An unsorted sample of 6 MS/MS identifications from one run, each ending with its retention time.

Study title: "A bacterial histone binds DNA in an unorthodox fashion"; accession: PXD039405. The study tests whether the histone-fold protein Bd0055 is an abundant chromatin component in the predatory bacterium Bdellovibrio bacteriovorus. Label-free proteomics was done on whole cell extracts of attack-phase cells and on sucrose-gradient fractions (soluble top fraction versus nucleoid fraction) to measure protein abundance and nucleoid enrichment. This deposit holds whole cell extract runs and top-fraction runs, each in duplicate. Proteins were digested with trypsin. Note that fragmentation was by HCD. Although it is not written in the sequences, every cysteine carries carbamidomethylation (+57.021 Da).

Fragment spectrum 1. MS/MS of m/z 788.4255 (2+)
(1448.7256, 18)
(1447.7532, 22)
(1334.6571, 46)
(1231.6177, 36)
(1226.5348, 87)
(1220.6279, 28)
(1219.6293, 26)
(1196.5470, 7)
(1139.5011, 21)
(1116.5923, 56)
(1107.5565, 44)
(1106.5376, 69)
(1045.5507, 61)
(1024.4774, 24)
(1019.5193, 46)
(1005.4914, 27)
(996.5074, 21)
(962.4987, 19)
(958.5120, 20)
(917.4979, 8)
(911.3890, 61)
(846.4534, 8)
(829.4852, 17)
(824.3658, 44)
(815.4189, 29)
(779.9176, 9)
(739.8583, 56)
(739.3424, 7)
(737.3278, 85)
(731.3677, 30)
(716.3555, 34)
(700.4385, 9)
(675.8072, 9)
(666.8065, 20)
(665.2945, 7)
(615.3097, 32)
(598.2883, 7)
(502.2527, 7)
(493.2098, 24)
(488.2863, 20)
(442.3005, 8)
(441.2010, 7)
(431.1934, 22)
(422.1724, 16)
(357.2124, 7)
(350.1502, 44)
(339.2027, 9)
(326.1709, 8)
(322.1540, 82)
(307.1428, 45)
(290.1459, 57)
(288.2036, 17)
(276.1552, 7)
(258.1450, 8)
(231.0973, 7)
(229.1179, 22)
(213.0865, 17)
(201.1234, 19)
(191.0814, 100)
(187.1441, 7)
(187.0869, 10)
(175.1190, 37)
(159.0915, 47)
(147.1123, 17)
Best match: KLDLSGFVTPLDDR (99%)
Ion assignments:
mz,ion
1106.54,y(10)
290.15,y(2)
1334.66,y(12)
1019.52,y(9)
175.12,y(1)
716.36,y(6)
615.31,y(5)
815.42,y(7)
1220.63,y(11) isotope
1219.63,y(11)
1447.75,y(13)
962.50,y(8)
779.92,parent-17^2+
339.20,b(3)-18
326.17,internal PLD
258.15,internal LSG
441.20,internal PLDD
357.21,b(3)
598.29,y(5)-17
Probable second peptide in the scan: YWSDLSSPFADCK, 2+, precursor 788.34. Ions: y(1) 147.11, y(2) 307.14, b(2) 350.15, y(3) 422.17, y(4) 493.21, b(5) 665.29, y(6) 737.33, y(7) 824.37, y(8) 911.39, y(9) 1024.48, y(10) 1139.50, y(11) 1226.53
RT (min): 119.5

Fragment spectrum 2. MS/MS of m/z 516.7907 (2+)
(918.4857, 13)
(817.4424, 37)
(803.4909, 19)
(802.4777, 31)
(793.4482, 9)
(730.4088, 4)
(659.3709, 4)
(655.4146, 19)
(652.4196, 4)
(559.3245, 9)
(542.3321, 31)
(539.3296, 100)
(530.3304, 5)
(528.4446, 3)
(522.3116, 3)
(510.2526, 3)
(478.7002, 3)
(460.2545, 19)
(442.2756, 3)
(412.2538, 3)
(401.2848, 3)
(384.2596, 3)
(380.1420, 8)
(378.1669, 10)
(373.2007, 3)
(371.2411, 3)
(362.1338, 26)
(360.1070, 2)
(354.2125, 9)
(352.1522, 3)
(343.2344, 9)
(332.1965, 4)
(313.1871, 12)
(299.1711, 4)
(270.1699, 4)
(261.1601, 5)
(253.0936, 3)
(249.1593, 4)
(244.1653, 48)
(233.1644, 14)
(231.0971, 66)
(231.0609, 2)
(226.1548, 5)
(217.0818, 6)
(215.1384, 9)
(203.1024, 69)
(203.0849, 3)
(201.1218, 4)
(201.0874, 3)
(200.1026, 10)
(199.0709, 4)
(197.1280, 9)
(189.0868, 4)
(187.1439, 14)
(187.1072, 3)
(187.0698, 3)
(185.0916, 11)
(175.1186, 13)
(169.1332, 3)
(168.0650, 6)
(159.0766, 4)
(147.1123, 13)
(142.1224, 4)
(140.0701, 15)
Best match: TEFLAQVPK (99%)
Ion assignments:
mz,ion
203.10,a(2)
231.10,b(2)
244.17,y(2)
802.48,y(7)
542.33,y(5)
460.25,internal FLAQ
655.41,y(6)
147.11,y(1)
313.19,internal LAQ
378.17,b(3)
343.23,y(3)
226.15,y(2)-18
332.20,internal FLA
299.17,internal AQV
412.25,internal LAQV
RT (min): 84.4

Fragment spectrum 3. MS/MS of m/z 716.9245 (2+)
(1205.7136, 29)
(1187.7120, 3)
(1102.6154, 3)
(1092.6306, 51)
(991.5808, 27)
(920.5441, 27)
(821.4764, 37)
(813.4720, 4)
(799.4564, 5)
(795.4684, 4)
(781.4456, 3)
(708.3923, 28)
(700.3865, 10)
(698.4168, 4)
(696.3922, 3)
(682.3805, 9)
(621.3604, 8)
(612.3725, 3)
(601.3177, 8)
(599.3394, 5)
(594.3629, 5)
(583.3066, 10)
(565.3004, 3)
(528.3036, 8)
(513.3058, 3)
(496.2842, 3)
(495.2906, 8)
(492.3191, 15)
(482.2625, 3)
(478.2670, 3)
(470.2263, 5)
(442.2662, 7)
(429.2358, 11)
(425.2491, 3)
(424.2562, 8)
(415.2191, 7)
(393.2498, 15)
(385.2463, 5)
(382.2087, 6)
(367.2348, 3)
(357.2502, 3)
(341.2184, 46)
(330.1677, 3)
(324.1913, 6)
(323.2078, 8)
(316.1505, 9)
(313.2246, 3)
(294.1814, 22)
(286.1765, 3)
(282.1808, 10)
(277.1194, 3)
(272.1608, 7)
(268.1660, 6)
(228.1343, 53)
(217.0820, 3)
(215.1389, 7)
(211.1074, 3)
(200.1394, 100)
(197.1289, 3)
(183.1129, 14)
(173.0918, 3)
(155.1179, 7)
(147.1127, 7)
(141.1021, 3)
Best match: NLLTAVLSEVVFK (85%); NLITAVLSEVVFK (10%)
The sequence fits with Ile and with Leu.
Ion assignments, taking the likeliest candidate:
mz,ion
200.14,a(2)
228.13,b(2)
1092.63,y(10)
341.22,b(3)
821.48,y(7)
1205.71,y(11)
708.39,y(6)
920.54,y(8)
991.58,y(9)
294.18,y(2)
492.32,y(4)
393.25,y(3)
429.24,internal VLSE
316.15,internal SEV
323.21,b(3)-18
495.29,b(5)-18
424.26,b(4)-18
621.36,y(5)
147.11,y(1)
442.27,b(4)
215.14,internal LT
272.16,internal TAV
415.22,internal SEVV
268.17,internal LTA-18
324.19,b(3)-17
385.25,internal LTAV
594.36,b(6)-18
795.47,b(8)-17
513.31,b(5)
313.22,a(3)
612.37,b(6)
173.09,internal TA
286.18,internal LTA
1187.71,y(11)-18
330.17,internal LSE
217.08,internal SE
197.13,internal LT-18
211.11,b(2)-17
RT (min): 143.6

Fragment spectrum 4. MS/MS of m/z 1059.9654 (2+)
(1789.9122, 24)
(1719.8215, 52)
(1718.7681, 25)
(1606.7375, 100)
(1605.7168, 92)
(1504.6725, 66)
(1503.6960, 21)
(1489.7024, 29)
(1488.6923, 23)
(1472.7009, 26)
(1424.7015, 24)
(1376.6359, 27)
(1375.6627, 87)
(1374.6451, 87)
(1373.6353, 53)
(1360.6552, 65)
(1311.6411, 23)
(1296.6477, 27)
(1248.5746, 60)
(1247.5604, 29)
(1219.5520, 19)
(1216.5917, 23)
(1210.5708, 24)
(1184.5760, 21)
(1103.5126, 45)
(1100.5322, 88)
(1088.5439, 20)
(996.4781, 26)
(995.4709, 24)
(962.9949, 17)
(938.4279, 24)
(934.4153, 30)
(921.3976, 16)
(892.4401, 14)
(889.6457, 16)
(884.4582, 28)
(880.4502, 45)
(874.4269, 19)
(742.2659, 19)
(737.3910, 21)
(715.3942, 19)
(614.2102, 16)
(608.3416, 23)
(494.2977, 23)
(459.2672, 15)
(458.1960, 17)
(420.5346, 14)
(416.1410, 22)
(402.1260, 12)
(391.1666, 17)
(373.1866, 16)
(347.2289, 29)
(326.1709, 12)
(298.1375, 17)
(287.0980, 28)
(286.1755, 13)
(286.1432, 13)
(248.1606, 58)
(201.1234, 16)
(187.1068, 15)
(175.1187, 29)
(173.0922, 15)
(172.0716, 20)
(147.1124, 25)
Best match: NGDETNQLM[+15.9949]SEFENFVTK (99%)
Ion assignments:
mz,ion
1100.53,y(9)
1360.66,y(11)
248.16,y(2)
1247.56,y(10)
1489.70,y(12) isotope
347.23,y(3)
884.46,y(7)
287.10,b(3)
1296.65,y(11)-64
996.48,y(8)-17
147.11,y(1)
995.47,y(8)-18
1424.70,y(12)-64
1488.69,y(12)
608.34,y(5)
494.30,y(4)
416.14,b(4)
737.39,y(6)
172.07,b(2)
742.27,b(7)-17
614.21,b(6)-17
RT (min): 128.1

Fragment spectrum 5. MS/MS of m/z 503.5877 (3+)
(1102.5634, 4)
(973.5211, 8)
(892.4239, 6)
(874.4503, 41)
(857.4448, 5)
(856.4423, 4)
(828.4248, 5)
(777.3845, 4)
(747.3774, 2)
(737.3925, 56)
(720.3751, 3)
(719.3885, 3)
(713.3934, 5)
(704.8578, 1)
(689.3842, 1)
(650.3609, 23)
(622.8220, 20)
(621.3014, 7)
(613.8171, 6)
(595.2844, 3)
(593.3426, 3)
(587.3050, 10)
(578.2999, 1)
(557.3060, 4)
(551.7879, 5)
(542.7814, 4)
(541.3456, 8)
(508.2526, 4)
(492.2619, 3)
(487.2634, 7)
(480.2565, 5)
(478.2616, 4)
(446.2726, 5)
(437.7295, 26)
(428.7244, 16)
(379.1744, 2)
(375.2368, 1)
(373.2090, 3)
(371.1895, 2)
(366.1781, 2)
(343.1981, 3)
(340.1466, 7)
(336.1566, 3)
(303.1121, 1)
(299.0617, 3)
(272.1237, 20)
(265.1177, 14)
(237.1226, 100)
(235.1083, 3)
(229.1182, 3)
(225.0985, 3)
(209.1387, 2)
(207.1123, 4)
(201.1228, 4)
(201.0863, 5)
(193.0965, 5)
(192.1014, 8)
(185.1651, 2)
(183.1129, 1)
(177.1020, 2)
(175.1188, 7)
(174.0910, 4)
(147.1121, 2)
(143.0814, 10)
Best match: TYAAEVHSGFASLR (99%)
Ion assignments:
mz,ion
237.12,a(2)
737.39,y(7)
874.45,y(8)
437.73,y(8)^2+
650.36,y(6)
272.12,internal AAE
622.82,y(12)^2+
428.72,y(8)-18^2+
265.12,b(2)
143.08,internal AA
587.31,y(11)^2+
973.52,y(9)
175.12,y(1)
487.26,y(9)^2+
613.82,y(12)-18^2+
551.79,y(10)^2+
446.27,y(4)
857.44,y(8)-18 isotope
201.09,internal AE
207.11,internal YA-28
856.44,y(8)-18
542.78,y(10)-18^2+
1102.56,y(10)
201.12,internal SL
478.26,y(9)-18^2+
336.16,b(3)
719.39,y(7)-18
235.11,internal YA
229.12,internal EV
593.34,y(5)
225.10,internal HS
366.18,internal EVH
371.19,internal AAEV
578.30,y(11)-18^2+
183.11,internal SL-18
375.24,y(3)
RT (min): 76.7

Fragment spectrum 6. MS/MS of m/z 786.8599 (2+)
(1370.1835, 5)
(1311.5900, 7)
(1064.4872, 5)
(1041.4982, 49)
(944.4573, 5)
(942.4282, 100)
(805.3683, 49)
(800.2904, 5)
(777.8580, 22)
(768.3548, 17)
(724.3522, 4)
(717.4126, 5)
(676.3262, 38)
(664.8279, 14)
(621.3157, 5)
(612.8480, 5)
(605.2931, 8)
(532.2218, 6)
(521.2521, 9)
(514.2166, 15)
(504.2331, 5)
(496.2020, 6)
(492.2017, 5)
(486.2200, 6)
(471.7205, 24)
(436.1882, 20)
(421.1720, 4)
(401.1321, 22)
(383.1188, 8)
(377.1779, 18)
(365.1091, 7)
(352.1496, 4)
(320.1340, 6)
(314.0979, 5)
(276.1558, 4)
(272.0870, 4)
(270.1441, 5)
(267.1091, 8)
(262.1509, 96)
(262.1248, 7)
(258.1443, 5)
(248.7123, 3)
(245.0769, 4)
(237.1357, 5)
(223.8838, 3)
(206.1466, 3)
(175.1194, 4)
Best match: EDSSLVHEALDDSR (99%)
Ion assignments:
mz,ion
942.43,y(8)
262.15,y(2)
1041.50,y(9)
805.37,y(7)
676.33,y(6)
471.72,y(8)^2+
401.13,b(4)-18
777.86,parent-18^2+
377.18,y(3)
768.35,b(7)
514.22,b(5)-18
664.83,y(12)^2+
521.25,y(9)^2+
267.11,internal HE
605.29,y(5)
532.22,b(5)
492.20,y(4)
314.10,b(3)-18
621.32,y(11)^2+
237.14,internal VH
504.23,a(5)
175.12,y(1)
245.08,b(2)
RT (min): 80.3